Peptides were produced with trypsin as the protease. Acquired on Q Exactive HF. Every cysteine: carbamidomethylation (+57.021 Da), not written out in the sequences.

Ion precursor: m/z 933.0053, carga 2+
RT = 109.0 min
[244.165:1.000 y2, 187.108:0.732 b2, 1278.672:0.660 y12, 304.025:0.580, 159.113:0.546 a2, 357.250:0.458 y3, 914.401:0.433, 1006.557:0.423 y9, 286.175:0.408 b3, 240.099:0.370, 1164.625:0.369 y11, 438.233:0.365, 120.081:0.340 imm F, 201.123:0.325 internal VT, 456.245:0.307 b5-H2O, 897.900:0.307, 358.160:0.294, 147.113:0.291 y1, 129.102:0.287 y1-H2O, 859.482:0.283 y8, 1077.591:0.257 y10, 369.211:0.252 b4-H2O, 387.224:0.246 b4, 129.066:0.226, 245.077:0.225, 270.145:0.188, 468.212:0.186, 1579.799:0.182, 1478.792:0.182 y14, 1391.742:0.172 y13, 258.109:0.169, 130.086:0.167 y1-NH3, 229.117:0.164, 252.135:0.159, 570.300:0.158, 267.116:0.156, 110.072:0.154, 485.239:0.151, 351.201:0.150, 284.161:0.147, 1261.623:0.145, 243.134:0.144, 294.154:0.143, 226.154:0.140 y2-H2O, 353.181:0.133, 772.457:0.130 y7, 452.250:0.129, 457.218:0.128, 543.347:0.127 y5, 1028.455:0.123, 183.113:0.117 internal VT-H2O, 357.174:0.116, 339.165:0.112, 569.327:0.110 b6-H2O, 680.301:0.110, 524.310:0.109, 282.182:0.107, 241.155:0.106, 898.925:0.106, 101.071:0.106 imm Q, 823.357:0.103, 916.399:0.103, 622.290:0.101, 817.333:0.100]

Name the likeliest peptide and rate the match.
  SVVTSINSAFSTQSVLPK - 0.99